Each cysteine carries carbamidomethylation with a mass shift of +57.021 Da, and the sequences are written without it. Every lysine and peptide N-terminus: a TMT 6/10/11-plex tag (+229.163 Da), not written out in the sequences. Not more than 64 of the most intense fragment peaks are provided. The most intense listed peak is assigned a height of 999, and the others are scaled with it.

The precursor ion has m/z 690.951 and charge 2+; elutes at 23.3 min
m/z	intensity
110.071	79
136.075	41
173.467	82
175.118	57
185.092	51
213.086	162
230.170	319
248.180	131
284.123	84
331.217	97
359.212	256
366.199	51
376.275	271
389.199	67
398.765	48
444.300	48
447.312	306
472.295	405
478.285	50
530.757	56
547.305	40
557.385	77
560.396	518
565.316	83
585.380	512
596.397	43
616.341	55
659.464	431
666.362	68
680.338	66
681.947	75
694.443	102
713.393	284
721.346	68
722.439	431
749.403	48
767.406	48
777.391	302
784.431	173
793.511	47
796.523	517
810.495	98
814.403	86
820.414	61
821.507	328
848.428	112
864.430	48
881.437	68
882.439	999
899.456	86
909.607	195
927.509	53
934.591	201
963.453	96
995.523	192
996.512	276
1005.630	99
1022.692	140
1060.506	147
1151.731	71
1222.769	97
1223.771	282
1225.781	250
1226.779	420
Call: ELLHVLAK (almost certain, 99%)
PTMs: only the fixed ones; Elemental formula: C59[13C]8H115N13[15N]2O15; Calculated mass: 1379.8906 Da; Matched intensity: 50%; Bonds covered: 7 of 7; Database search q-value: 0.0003; Protein: Phosphoribosylformylglycinamidine synthase (CTHT_0031290, G0S4K1); Location: 291-298; Observed mass: 1379.887 Da
Matched peaks: [(560.396, "y3"), (796.523, "y5"), (585.380, "b3"), (722.439, "b4"), (659.464, "y4"), (472.295, "b2"), (821.507, "b5"), (230.170, "whole tag"), (447.312, "y2"), (376.275, "y1"), (359.212, "b1"), (934.591, "b6"), (909.607, "y6"), (1022.692, "y7"), (694.443, "a4"), (1005.630, "b7"), (331.217, "a1"), (110.071, "imm H"), (557.385, "a3"), (681.947, "precursor-H2O++"), (398.765, "y5++"), (444.300, "a2"), (793.511, "a5")]

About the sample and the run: The specimen is from Thermochaetoides thermophila. The sample: strain: CGMCC 3.17990; material: mycelium; medium: CCM medium; time: 3 days growth; temperature: 30, 50 and 55 °C mixed in one TMT set; fraction: 1. Proteins were proteolysed with trypsin. Measured on Q Exactive Plus (HCD).